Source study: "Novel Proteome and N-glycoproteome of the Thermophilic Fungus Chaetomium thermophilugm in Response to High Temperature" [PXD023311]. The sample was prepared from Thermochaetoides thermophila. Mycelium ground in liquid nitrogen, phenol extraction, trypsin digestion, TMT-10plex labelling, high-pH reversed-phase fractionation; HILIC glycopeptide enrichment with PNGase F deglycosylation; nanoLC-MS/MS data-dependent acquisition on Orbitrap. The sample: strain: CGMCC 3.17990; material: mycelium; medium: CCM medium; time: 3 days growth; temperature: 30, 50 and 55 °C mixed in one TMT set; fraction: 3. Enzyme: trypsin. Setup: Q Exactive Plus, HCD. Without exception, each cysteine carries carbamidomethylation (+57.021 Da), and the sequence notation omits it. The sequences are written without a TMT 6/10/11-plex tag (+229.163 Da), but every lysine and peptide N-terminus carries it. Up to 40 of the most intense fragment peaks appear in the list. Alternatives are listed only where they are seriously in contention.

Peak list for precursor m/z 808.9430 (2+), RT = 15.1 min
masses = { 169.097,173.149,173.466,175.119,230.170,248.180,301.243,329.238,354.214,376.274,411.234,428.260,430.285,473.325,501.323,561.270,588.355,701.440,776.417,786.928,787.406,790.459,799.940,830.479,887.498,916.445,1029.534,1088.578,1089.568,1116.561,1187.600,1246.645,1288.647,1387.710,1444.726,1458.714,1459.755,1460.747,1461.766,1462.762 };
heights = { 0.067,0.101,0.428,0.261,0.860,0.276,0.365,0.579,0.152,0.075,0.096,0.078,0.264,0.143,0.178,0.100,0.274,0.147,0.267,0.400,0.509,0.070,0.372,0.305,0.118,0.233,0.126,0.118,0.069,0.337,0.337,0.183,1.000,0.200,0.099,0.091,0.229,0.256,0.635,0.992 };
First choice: VTASIEGSNTGPVR (prob. 0.99)
PTMs: only the fixed ones
Elemental formula: C65[13C]4H118N19[15N]O24
Monoisotopic mass: 1615.8732 Da
Intensity explained: 62%
Bonds covered: 11 of 13
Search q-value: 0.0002
Taxon: Chaetomium thermophilum
Order not shown by the fragments: S8-N9, P12-V13
Explained peaks:
mz,ion
1288.65,y13
230.17,cleaved tag
329.24,b1
787.41,y8
799.94,p-H2O 2+
301.24,a1
1116.56,y11
1187.60,y12
830.48,b6
588.36,b4
430.29,b2
175.12,y1
916.45,y9
1246.65,b11
501.32,b3
354.21,y3-NH3
701.44,b5
473.33,a3
1029.53,y10
1088.58,b9
887.50,b7
411.23,y4-NH3
428.26,y4